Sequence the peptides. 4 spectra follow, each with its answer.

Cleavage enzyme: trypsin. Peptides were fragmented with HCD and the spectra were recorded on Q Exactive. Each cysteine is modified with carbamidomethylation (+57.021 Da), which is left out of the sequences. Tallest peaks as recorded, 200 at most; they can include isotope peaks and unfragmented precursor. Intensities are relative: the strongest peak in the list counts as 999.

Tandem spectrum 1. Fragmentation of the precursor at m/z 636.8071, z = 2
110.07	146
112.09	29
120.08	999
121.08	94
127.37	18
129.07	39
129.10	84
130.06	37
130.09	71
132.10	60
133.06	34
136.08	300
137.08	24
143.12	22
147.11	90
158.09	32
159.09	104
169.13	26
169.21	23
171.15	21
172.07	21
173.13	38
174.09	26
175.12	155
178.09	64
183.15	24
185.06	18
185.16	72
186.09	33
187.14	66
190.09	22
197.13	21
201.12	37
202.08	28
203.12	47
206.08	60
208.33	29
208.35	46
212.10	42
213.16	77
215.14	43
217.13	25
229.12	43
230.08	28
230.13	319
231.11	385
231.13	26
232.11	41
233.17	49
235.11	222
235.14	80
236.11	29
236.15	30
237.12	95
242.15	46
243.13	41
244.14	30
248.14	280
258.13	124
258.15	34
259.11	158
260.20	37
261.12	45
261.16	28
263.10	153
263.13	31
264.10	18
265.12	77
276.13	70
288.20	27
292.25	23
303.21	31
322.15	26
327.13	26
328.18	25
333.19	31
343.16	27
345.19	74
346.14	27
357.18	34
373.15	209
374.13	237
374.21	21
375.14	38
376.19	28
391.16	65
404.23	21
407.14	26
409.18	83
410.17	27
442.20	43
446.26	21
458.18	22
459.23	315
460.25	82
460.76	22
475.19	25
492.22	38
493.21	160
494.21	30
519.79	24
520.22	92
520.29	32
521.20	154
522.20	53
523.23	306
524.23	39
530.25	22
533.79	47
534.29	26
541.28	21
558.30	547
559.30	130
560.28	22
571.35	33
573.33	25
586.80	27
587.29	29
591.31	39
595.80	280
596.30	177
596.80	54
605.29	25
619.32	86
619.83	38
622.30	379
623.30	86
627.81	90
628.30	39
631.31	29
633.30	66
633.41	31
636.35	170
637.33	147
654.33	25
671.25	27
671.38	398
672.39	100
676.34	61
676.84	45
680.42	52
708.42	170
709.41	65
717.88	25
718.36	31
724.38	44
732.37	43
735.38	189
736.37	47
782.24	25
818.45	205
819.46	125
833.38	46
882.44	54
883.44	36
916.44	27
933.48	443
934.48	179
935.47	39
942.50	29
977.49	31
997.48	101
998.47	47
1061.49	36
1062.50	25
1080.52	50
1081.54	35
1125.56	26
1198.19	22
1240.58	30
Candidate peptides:
* QFDFLVNSM[Oxidation]R, 99%
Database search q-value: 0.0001
Interpreted peaks: 112.09 immonium R-NH3, 120.08 immonium F, 121.08 immonium F isotope, 158.09 y1-NH3, 175.12 y1, 248.14 a2, 258.13 b2-H2O, 258.15 y2-CH4SO, 259.11 b2-NH3, 276.13 b2, 322.15 y2, 345.19 y3-CH4SO, 373.15 b3-H2O, 374.13 b3-NH3, 375.14 b3-NH3 isotope, 391.16 b3, 409.18 y3, 410.17 FDF internal, 459.23 y4-CH4SO, 520.22 b4-H2O, 521.20 b4-NH3, 522.20 b4-NH3 isotope, 523.23 y4, 524.23 y4 isotope, 558.30 y5-CH4SO, 559.30 y5-CH4SO isotope, 622.30 y5, 623.30 y5 isotope, 627.81 prec-H2O^2, 628.30 prec-H2O^2 isotope, 633.30 b5-H2O, 671.38 y6-CH4SO, 672.39 y6-CH4SO isotope, 718.36 y6-NH3, 732.37 b6-H2O, 735.38 y6, 818.45 y7-CH4SO, 819.46 y7-CH4SO isotope, 882.44 y7, 883.44 y7 isotope, 933.48 y8-CH4SO, 934.48 y8-CH4SO isotope, 997.48 y8, 998.47 y8 isotope

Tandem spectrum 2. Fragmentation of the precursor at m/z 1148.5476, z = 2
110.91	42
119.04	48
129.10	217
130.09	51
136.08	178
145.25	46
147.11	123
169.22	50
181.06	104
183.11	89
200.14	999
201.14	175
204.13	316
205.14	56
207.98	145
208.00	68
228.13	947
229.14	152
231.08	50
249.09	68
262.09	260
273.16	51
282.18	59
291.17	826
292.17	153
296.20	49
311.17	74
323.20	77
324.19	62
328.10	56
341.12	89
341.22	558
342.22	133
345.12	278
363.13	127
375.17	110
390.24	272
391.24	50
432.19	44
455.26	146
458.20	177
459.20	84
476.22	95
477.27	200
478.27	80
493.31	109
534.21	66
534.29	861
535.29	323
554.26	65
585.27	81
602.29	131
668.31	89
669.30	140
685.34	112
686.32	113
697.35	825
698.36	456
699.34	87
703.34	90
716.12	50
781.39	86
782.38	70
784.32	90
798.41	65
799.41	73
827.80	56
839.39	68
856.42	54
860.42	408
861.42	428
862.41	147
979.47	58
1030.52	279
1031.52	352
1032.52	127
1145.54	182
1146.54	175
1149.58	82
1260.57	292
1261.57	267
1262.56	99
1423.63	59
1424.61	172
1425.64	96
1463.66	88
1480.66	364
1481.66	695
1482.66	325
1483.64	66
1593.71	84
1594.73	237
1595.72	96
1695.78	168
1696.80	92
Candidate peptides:
* NLLNM[Oxidation]TLGYDDGLYYGSVSGK, 99%
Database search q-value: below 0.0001
Interpreted peaks: 129.10 y1-H2O, 130.09 y1-NH3, 136.08 immonium Y, 147.11 y1, 200.14 a2, 201.14 a2 isotope, 204.13 y2, 205.14 y2 isotope, 228.13 b2, 229.14 b2 isotope, 231.08 M[Oxidation]T-H2O internal, 249.09 M[Oxidation]T internal, 262.09 NM[Oxidation] internal, 273.16 y3-H2O, 291.17 y3, 292.17 y3 isotope, 323.20 b3-H2O, 324.19 b3-NH3, 341.22 b3, 342.22 b3 isotope, 345.12 NM[Oxidation]T-H2O internal, 363.13 NM[Oxidation]T internal, 375.17 LNM[Oxidation] internal, 390.24 y4, 391.24 y4 isotope, 455.26 b4, 476.22 LNM[Oxidation]T internal, 477.27 y5, 478.27 y5 isotope, 534.29 y6, 535.29 y6 isotope, 585.27 b5-NH3, 602.29 b5, 685.34 b6-H2O, 686.32 b6-NH3, 697.35 y7, 698.36 y7 isotope, 703.34 b6, 798.41 b7-H2O, 799.41 b7-NH3, 839.39 y16-NH3^2, 856.42 b8-NH3, 860.42 y8, 861.42 y8 isotope, 1030.52 y10, 1031.52 y10 isotope, 1032.52 y10 2nd isotope, 1145.54 y11, 1146.54 y11 isotope, 1260.57 y12, 1261.57 y12 isotope, 1423.63 y13, 1480.66 y14

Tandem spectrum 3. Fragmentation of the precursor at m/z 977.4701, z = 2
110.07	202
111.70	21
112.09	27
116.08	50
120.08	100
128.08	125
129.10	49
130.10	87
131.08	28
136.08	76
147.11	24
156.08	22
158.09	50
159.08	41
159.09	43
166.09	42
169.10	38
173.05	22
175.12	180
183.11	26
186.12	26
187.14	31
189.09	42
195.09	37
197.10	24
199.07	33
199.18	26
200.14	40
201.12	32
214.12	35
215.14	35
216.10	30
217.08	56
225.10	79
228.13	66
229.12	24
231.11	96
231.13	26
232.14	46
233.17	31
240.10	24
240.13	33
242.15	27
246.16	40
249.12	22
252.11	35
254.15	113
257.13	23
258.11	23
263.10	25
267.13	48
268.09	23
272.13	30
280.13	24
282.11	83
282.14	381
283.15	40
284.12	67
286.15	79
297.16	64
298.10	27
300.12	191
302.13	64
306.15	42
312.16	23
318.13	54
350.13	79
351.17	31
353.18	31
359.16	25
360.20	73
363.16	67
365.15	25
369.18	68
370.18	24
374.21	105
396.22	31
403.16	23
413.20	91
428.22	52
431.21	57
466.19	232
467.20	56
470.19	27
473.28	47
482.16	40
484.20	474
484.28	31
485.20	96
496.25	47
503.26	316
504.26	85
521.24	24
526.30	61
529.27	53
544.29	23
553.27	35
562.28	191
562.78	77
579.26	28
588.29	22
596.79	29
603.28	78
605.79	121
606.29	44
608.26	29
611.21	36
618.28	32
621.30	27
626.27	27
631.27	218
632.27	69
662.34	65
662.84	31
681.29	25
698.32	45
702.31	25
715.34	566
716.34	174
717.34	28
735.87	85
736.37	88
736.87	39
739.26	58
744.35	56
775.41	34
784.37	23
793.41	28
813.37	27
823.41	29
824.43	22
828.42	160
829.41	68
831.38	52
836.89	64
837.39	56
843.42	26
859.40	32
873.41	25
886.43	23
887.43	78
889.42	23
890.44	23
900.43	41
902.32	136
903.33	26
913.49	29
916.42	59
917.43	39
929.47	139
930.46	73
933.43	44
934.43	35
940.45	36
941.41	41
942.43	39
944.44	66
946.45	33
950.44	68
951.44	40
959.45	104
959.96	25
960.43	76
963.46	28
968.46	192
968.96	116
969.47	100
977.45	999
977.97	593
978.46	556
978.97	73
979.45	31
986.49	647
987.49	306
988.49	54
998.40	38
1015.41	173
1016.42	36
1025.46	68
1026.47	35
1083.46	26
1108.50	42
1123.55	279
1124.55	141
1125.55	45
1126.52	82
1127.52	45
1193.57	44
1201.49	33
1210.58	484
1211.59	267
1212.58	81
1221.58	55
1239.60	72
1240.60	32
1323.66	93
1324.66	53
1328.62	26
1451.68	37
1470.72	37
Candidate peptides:
* [Gln->pyro-Glu]-QAVSDFISHGTLPDEQAR, 99%
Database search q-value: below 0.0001
Interpreted peaks: 110.07 immonium H, 112.09 immonium R-NH3, 120.08 immonium F, 131.08 GT-CO internal, 158.09 y1-NH3, 159.08 GT internal, 175.12 y1, 183.11 IS-H2O internal, 187.14 TL-CO internal, 195.09 HG internal, 197.10 SH-CO internal, 201.12 IS internal, 215.14 TL internal, 225.10 SH internal, 240.10 EQ-H2O internal, 246.16 y2, 254.15 a3, 258.11 EQ internal, 263.10 DF internal, 282.14 b3, 283.15 b3 isotope, 284.12 VSD-H2O internal, 302.13 VSD internal, 350.13 SDF internal, 351.17 b4-H2O, 369.18 b4, 370.18 b4 isotope, 374.21 y3, 466.19 b5-H2O, 467.20 b5-H2O isotope, 484.20 b5, 503.26 y4, 504.26 y4 isotope, 553.27 y10-H2O^2, 562.28 y10^2, 562.78 y10^2 isotope, 596.79 y11-H2O^2, 603.28 a6, 605.79 y11^2, 606.29 y11^2 isotope, 618.28 y5, 631.27 b6, 632.27 b6 isotope, 662.34 y12^2, 662.84 y12^2 isotope, 715.34 y6, 716.34 y6 isotope, 717.34 y6 2nd isotope, 735.87 y13^2, 736.37 y13^2 isotope, 736.87 y13^2 2nd isotope, 744.35 b7, 813.37 b8-H2O, 828.42 y7, 831.38 b8, 836.89 y15^2, 837.39 y15^2 isotope, 886.43 y16^2, 929.47 y8, 940.45 a9, 950.44 b9-H2O, 951.44 b9-H2O isotope, 968.46 b9, 969.47 b9 isotope, 986.49 y9, 987.49 y9 isotope, 988.49 y9 2nd isotope, 1025.46 b10, 1026.47 b10 isotope, 1108.50 b11-H2O, 1123.55 y10, 1124.55 y10 isotope, 1125.55 y10 2nd isotope, 1126.52 b11, 1127.52 b11 isotope, 1210.58 y11, 1211.59 y11 isotope, 1212.58 y11 2nd isotope, 1221.58 b12-H2O, 1239.60 b12, 1240.60 b12 isotope, 1323.66 y12, 1324.66 y12 isotope, 1451.68 b14, 1470.72 y13

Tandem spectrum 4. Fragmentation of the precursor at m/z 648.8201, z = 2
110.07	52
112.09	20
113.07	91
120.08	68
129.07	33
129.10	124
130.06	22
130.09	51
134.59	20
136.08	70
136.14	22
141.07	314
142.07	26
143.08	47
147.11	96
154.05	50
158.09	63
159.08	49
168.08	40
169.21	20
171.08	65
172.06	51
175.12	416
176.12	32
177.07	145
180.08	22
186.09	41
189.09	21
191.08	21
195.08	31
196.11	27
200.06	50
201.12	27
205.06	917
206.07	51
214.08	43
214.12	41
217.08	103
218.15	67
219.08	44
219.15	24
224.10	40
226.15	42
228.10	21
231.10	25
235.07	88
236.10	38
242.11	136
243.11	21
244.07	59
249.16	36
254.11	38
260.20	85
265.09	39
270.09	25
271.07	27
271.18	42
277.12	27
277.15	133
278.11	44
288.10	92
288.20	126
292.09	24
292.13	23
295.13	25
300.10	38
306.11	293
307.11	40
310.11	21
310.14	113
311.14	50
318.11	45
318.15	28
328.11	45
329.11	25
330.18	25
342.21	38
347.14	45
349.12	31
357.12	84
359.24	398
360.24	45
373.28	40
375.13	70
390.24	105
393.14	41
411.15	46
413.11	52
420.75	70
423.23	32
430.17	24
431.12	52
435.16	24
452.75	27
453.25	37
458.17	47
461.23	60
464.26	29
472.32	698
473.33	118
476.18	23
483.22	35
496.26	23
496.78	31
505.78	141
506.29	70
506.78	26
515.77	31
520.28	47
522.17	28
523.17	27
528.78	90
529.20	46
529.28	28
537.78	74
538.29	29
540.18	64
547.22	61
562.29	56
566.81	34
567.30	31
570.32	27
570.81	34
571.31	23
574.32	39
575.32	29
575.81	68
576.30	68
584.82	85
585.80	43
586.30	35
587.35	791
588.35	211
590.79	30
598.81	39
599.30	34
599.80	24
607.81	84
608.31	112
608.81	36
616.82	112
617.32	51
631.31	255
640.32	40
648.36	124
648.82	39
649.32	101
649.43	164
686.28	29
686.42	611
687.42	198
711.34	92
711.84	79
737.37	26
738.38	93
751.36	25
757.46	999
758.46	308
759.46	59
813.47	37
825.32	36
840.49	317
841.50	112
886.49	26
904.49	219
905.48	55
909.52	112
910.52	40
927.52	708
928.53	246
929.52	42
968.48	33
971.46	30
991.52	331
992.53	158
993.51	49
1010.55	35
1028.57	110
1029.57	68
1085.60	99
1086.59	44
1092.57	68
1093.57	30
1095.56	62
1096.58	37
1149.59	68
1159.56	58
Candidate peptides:
* M[Oxidation]GTSM[Oxidation]AVDIALR, 99%
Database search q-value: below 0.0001
Interpreted peaks: 112.09 immonium R-NH3, 141.07 b2-CH4SO, 142.07 b2-CH4SO isotope, 158.09 y1-NH3, 159.08 GT internal, 171.08 TS-H2O internal, 175.12 y1, 176.12 y1 isotope, 177.07 a2, 189.09 TS internal, 191.08 M[Oxidation]A-CO internal, 205.06 b2, 206.07 b2 isotope, 219.08 M[Oxidation]A internal, 235.07 SM[Oxidation] internal, 242.11 b3-CH4SO, 271.18 y2-NH3, 278.11 a3, 288.10 b3-H2O, 288.20 y2, 306.11 b3, 307.11 b3 isotope, 318.15 M[Oxidation]AV internal, 342.21 y3-NH3, 359.24 y3, 360.24 y3 isotope, 375.13 b4-H2O, 393.14 b4, 420.75 y8-CH4SO^2, 452.75 y8^2, 464.26 y9-CH4SO^2, 472.32 y4, 473.33 y4 isotope, 476.18 b5-CH4SO, 496.26 y9^2, 522.17 b5-H2O, 537.78 y10-H2O^2, 540.18 b5, 547.22 b6-CH4SO, 570.32 y5-NH3, 587.35 y5, 588.35 y5 isotope, 616.82 prec-CH4SO^2, 617.32 prec-CH4SO^2 isotope, 686.42 y6, 687.42 y6 isotope, 757.46 y7, 758.46 y7 isotope, 759.46 y7 2nd isotope, 825.32 b8, 840.49 y8-CH4SO, 841.50 y8-CH4SO isotope, 904.49 y8, 905.48 y8 isotope, 927.52 y9-CH4SO, 928.53 y9-CH4SO isotope, 991.52 y9, 992.53 y9 isotope, 1028.57 y10-CH4SO, 1085.60 y11-CH4SO, 1092.57 y10, 1093.57 y10 isotope, 1149.59 y11